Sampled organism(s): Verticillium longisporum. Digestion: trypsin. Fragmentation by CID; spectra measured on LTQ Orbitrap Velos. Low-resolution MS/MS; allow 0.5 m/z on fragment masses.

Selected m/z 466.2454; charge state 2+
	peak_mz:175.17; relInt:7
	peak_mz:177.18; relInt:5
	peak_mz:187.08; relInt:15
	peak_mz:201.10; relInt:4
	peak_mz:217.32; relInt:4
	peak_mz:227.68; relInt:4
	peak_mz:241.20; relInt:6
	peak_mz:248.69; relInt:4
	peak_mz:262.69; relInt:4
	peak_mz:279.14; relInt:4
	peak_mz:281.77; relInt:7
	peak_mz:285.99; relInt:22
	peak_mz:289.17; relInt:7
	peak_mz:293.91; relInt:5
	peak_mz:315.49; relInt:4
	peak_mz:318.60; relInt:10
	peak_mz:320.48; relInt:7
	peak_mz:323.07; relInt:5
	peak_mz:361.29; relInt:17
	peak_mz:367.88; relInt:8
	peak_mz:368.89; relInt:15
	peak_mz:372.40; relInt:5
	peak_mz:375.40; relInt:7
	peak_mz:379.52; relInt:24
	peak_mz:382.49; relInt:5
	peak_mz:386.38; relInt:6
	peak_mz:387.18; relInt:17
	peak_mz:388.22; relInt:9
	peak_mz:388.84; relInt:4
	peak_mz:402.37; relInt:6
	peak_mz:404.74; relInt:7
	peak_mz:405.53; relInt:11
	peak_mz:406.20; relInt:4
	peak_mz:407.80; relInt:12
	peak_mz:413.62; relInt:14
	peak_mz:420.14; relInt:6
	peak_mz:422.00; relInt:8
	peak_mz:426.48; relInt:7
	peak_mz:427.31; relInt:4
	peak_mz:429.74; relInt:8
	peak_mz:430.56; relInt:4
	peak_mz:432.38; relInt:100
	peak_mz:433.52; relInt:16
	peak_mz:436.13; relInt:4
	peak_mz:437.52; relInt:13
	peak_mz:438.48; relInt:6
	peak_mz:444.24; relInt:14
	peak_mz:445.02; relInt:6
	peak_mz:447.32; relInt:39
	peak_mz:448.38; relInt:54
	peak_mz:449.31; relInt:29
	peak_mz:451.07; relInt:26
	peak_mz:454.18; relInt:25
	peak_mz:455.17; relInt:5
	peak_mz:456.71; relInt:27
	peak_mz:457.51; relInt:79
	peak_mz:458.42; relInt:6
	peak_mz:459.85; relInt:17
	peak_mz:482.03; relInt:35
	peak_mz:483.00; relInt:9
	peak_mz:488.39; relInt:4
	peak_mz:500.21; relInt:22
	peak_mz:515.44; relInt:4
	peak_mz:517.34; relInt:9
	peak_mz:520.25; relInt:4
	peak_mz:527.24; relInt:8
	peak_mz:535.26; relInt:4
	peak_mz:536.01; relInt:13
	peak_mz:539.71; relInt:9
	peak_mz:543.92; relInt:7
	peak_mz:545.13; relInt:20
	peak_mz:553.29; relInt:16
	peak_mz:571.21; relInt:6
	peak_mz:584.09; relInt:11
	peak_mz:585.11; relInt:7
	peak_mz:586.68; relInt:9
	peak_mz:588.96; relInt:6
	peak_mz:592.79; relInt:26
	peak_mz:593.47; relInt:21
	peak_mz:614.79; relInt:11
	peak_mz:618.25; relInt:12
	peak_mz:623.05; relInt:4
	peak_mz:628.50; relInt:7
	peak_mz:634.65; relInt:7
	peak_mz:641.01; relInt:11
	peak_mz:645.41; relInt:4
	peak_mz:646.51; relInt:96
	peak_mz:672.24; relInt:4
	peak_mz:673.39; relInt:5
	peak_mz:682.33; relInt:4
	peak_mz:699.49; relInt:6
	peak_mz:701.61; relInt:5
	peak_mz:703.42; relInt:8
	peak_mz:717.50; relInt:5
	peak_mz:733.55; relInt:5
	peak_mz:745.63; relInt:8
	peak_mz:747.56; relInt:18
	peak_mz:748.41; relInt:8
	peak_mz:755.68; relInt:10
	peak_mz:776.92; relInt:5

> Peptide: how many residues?
Length: 9 residues.

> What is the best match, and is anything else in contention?
DAVTIAEGR
Conf.: 0.99

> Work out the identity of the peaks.
- 432.38: y4+
- 646.51: y6+
- 457.51: prec-H2O++
- 500.21: b5+
- 285.99: b3+
- 545.13: y5+
- 387.18: b4+
- 361.29: y3+
- 553.29: b6-H2O+
- 433.52: y4+ iso1
- 187.08: b2+
- 175.17: y1+
- 571.21: b6+
- 682.33: b7-H2O+

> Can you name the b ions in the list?
b2, b3, b4, b5 and b6.

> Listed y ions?
y1, y3, y4, y5 and y6.